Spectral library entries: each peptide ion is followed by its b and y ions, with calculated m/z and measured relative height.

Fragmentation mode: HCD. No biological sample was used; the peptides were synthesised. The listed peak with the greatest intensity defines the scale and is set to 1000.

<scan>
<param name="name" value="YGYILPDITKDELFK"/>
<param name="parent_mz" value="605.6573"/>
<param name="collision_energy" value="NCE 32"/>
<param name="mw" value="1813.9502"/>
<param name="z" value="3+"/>
<m_z>603.324 1205.641 659.866 221.092 384.155 880.477 147.113 1108.589 326.171 294.181 651.335 779.430 993.562 554.798 826.451 497.284 716.408 536.308 1318.725 407.265 797.940 440.742</m_z>
<height>1000 510 380 270 140 140 100 100 80 70 70 70 70 60 60 50 50 40 40 30 20 10</height>
<ion>"y10²⁺" "y10" "y11²⁺" "b2" "b3" "y7" "y1" "y9" "y5²⁺" "y2" "y5" "y6" "y8" "y9²⁺" "y14²⁺" "y8²⁺" "y12²⁺" "y4" "y11" "y3" "y13²⁺" "y7²⁺"</ion>
</scan>

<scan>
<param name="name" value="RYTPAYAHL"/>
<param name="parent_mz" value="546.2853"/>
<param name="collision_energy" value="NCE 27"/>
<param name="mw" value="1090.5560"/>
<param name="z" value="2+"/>
<m_z>823.410 480.738 269.161 752.373 589.309 340.198 132.102 412.208 421.219 671.351 376.690 503.261</m_z>
<height>1000 410 340 200 80 70 30 30 30 30 20 20</height>
<ion>"b7" "b8²⁺" "y2" "b6" "b5" "y3" "y1" "b7²⁺" "b3" "y6" "b6²⁺" "y4"</ion>
</scan>

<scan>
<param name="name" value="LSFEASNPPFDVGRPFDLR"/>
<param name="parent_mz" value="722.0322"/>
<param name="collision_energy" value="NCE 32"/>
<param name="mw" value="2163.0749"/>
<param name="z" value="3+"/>
<m_z>288.203 708.375 844.431 808.913 765.397 908.952 480.275 982.487 201.123 659.849 1026.003 175.119 959.542 477.234 647.351 348.192 548.271 537.788</m_z>
<height>1000 860 370 330 180 170 140 100 90 90 80 70 50 40 40 20 20 10</height>
<ion>"y2" "y12²⁺" "y15²⁺" "y14²⁺" "y13²⁺" "y16²⁺" "y8²⁺" "y17²⁺" "b2" "y11²⁺" "y18²⁺" "y1" "y8" "b4" "y5" "b3" "b5" "y9²⁺"</ion>
</scan>

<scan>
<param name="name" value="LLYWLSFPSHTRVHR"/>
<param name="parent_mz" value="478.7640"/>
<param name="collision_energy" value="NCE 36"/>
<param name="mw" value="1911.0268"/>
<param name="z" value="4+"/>
<m_z>495.273 612.323 668.865 175.119 227.175 568.807 761.905 446.747 403.231 576.318 330.518 390.239 689.402 312.178 334.701 411.246</m_z>
<height>1000 720 690 520 290 260 160 120 90 40 30 30 30 20 20 20</height>
<ion>"y8²⁺" "y10²⁺" "y11²⁺" "y1" "b2" "y9²⁺" "y12²⁺" "y7²⁺" "y6²⁺" "b4" "y8³⁺" "b3" "b5" "y2" "y5²⁺" "y3"</ion>
</scan>

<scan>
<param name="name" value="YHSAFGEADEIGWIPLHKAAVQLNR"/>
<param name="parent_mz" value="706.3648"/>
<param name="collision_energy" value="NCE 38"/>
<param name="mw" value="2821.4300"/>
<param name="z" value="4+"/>
<m_z>771.447 623.873 899.542 175.119 1246.738 301.130 518.804 700.410 792.331 1036.601 1107.438 606.267 801.965 978.395 388.162 629.373 680.415 459.199 663.289 773.454 1149.685 530.305 863.368 402.246</m_z>
<height>1000 973 648 622 595 541 514 324 297 297 297 270 216 216 162 162 162 135 135 135 135 108 108 81</height>
<ion>"y7" "y11²⁺" "y8" "y1" "y11" "b2" "y9²⁺" "y6" "b7" "y9" "b10" "b5" "y14²⁺" "b9" "b3" "y5" "y12²⁺" "b4" "b6" "y13²⁺" "y10" "y4" "b8" "y3"</ion>
</scan>

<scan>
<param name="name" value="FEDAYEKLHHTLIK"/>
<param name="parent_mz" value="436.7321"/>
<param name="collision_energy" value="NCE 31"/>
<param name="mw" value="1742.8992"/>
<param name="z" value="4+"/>
<m_z>147.113 641.369 559.838 306.197 260.197 474.329 495.316 611.388 676.888 277.118 748.446 489.937 451.594 392.145 427.915 374.727 734.401 861.531 187.144 373.281 431.269 463.182 532.951 989.625</m_z>
<height>1000 770 550 520 420 400 380 370 370 340 290 260 250 240 240 190 170 170 140 140 110 90 60 40</height>
<ion>"y1" "y10²⁺" "y9²⁺" "y5²⁺" "y2" "y4" "y8²⁺" "y5" "y11²⁺" "b2" "y6" "y12³⁺" "y11³⁺" "b3" "y10³⁺" "y6²⁺" "y12²⁺" "y7" "y3²⁺" "y3" "y7²⁺" "b4" "y13³⁺" "y8"</ion>
</scan>

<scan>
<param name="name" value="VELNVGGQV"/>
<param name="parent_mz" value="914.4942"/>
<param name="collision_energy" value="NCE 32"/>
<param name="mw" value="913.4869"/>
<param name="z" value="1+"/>
<m_z>456.245 229.118 555.314 459.256 342.202 360.188 246.145 669.357 686.383 573.299 303.166 797.415 612.335</m_z>
<height>1000 970 530 300 170 160 140 120 100 80 70 60 50</height>
<ion>"b4" "b2" "b5" "y5" "b3" "y4" "y2" "b7" "y7" "y6" "y3" "b8" "b6"</ion>
</scan>

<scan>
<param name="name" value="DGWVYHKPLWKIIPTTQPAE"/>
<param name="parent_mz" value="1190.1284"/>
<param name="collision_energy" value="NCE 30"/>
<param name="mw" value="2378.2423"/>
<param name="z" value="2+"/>
<m_z>743.357 316.150 886.421 1032.557 359.135 758.326 458.203 856.441 818.954 968.528 1116.602 219.098 444.209 1132.615 621.267 762.411 1493.836 961.530 1011.065 1096.557 867.480 879.999 918.004 969.525 1282.637 545.257 705.870 148.060 811.469 983.473 1081.083 1410.732 1523.816 1636.900 646.304</m_z>
<height>1000 710 700 450 310 300 210 160 140 110 110 100 100 100 90 80 80 60 50 50 40 40 40 40 40 30 30 20 20 20 20 20 20 20 10</height>
<ion>"y7" "y3" "b7" "b17²⁺" "b3" "b6" "b4" "y8" "b13²⁺" "b16²⁺" "b19²⁺" "y2" "y4" "y19²⁺" "b5" "b12²⁺" "y13" "y16²⁺" "y17²⁺" "b9" "b14²⁺" "y15²⁺" "b15²⁺" "y9" "b10" "y5" "b11²⁺" "y1" "y14²⁺" "b8" "b18²⁺" "b11" "b12" "b13" "y6"</ion>
</scan>